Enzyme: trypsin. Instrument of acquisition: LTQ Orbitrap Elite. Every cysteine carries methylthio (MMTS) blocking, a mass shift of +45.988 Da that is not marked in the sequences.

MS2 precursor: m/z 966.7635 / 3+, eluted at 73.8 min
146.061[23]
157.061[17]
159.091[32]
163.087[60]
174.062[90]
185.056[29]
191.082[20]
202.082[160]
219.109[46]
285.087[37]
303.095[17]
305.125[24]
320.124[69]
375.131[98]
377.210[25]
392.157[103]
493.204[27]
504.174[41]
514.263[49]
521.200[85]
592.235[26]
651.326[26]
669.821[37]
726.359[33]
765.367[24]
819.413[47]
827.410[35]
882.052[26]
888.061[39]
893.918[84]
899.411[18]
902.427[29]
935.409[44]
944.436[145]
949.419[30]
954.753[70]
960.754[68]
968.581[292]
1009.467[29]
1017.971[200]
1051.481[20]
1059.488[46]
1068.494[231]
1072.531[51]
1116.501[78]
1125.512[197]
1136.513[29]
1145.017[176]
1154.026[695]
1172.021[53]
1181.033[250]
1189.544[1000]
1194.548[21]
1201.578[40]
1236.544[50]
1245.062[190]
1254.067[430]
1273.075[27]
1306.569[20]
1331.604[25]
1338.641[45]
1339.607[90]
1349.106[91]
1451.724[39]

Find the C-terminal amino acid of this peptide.
Residue: lysine (K).

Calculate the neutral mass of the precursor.
Applying (m/z − 1.00728) × 3 yields 2897.269 Da.

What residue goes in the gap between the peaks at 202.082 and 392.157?
They sit 190.075 apart, and that matches tryptophan (W) with oxidation to kynurenine (residue mass 190.074).

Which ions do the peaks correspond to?
ion	m/z
y4	514.263
y5	651.326
y6	765.367
y7	902.427
y9	1072.531
y10	1201.578
y11	1338.641
y11++	669.821
y12	1451.724
y12++	726.359
y14++	819.413
y15++	893.918
y16++	944.436
y17++	1017.971
y18++	1068.494
y19++	1125.512
y20++	1154.026
y21++	1189.544
y22++	1254.067
y23++	1349.106
b2	202.082
b3	392.157
b4	521.200
b5	592.235
y17-NH3++	1009.467
y18-H2O++	1059.488
y19-H2O++	1116.501
y20-H2O++	1145.017
y21-NH3++	1181.033
y22-H2O++	1245.062
b2-NH3	185.056
b3-NH3	375.131
b4-NH3	504.174
a4	493.204
precursor-H2O+++	960.754
int. NW(+3.99)	305.125
int. W(+3.99)E	320.124
immonium W	159.091

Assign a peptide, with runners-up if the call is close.
SNW(+3.99)EAGNTFTCSVLHEGLHNHHTEK
Certainty: 0.90

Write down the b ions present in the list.
b2, b3, b4 and b5.

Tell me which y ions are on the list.
y4, y5, y6, y7, y9, y10, y11, y12, y14, y15, y16, y17, y18, y19, y20, y21, y22 and y23.